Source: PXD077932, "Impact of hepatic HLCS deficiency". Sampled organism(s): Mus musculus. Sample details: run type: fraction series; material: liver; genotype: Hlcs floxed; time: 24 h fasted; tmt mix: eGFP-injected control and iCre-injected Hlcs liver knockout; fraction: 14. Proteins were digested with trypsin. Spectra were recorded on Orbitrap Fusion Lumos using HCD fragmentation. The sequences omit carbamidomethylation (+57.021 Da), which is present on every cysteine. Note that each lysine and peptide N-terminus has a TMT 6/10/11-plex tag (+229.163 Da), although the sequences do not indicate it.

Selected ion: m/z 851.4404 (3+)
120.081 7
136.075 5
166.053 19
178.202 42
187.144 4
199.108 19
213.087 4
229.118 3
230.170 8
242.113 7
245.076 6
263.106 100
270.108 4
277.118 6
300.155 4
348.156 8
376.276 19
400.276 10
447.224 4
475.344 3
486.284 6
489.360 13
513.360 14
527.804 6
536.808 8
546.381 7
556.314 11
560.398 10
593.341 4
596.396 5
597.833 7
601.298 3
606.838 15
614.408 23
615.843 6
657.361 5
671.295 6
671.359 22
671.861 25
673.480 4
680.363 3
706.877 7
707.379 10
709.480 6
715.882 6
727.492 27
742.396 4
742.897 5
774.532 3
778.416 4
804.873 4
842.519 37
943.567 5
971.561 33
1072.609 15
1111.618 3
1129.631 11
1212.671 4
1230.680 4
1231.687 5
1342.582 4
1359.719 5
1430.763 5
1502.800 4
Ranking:
1. AVLTIDETGTEAAAATVFEAVPM[+15.9949] | 98%
Chemical formula: C109[13C]4H183N24[15N]O39S | Precursor mass error: +2.5 ppm | Bonds covered: 13 of 22 | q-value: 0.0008 | Protein: Alpha-1-antitrypsin 1-2 (Serpina1b, P22599) | Protein positions: 355-377 | Neutral mass: 2551.299 Da | Order taken from the database: A1-V2, A13-V21
Peaks accounted for: Imm-F (120.081), y1 (166.053), y2-CH4SO (199.108), int ID (229.118), cleaved tag (230.170), int DE (245.076), y2 (263.106), int FE (277.118), int EAV (300.155), int FEA (348.156), b2 (400.276), int VFEA (447.224), b3 (513.360), b4-H2O (596.396), b4 (614.408), b5-H2O (709.480), b5 (727.492), b6 (842.519), a7 (943.567), b7 (971.561), b8 (1072.609), b9-H2O (1111.618), b9 (1129.631), b10-H2O (1212.671), b10 (1230.680), b10 M+1 (1231.687), b11 (1359.719), b12 (1430.763)